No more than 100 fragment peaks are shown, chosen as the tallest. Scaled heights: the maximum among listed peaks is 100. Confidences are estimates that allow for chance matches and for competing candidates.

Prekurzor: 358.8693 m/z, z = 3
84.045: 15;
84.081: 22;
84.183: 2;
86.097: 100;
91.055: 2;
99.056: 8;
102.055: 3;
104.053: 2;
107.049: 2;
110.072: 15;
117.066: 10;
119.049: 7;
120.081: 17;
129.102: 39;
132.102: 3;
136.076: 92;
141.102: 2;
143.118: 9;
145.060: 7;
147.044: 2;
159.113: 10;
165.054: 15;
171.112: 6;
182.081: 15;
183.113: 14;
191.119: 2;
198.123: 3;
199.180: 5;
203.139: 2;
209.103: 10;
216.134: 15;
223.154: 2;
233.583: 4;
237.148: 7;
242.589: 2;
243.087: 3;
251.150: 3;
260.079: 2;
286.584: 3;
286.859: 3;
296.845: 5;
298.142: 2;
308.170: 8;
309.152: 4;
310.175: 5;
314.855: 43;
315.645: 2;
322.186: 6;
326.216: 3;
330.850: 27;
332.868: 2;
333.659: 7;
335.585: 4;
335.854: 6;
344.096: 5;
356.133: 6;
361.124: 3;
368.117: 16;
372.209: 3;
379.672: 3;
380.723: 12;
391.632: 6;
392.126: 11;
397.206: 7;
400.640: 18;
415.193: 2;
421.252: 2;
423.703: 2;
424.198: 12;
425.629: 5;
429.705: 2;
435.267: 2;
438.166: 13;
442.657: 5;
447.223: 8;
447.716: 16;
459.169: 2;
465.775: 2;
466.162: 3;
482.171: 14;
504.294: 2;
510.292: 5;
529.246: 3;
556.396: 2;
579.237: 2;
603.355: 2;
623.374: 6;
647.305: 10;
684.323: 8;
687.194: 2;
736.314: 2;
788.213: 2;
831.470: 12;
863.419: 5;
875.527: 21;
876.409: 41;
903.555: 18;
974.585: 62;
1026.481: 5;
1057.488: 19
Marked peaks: 182.081 -> y1 +Y | 310.175 -> y2 +K | 397.206 -> y3 +S | 510.292 -> y4 +L | 623.374 -> y5 +L | 380.723 -> y6^2 +H | 831.470 -> y7 +A | 465.775 -> y8^2 +V | 145.060 -> b2 +GS | 372.209 -> y6-17^2 | 117.066 -> a2 | 216.134 -> a3 | 308.170 -> int VAH | 322.186 -> int AHL | 421.252 -> int VAHL | 84.081 -> immonium K-17 | 86.097 -> immonium L/I | 110.072 -> immonium H | 136.076 -> immonium Y
Assignment: GSVAHLLSKY (prob. 99%)
PTMs: none
Precursor error: -0.8 ppm
Backbone bonds with an ion: 8 of 9
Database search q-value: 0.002
Precursor neutral mass: 1073.586 Da
Residues whose order the peaks leave open: G1-S2

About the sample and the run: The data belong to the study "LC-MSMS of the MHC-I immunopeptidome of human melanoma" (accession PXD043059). Derived from Homo sapiens. Experimental condition: extract: MHC class I immunoprecipitated peptides. Note that the peptides were measured with no protease digestion. The peptides were measured on orbitrap.